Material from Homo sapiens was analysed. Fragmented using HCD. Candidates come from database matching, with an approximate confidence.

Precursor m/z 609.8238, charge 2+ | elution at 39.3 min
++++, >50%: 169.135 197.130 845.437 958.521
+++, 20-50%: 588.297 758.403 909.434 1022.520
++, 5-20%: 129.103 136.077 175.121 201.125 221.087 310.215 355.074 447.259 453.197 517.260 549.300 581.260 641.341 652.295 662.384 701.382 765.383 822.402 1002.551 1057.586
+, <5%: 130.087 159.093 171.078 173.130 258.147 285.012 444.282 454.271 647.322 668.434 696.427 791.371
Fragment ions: 175.121 y1 +R, 453.197 y3 +M[Oxidation]M, 581.260 y4 +Q, 652.295 y5 +A, 765.383 y6 +L, 822.402 y7 +G, 909.434 y8 +S, 1022.520 y9 +L, 197.130 b2 +PV, 310.215 b3 +L, 454.271 b5 +SG, 517.260 y4-CH4SO, 588.297 y5-CH4SO, 701.382 y6-CH4SO, 758.403 y7-CH4SO, 845.437 y8-CH4SO, 958.521 y9-CH4SO, 1057.586 y10-CH4SO, 169.135 a2, 173.130 internal LS-CO, 201.125 internal LS, 258.147 internal LSG
Possible identities:
  PVLSGLAQM[Oxidation]MR	0.50
  PVLSGLAQMM[Oxidation]R	0.50
From protein: Activin receptor type-1-like (ACVRL1, P37023); Organism: Homo sapiens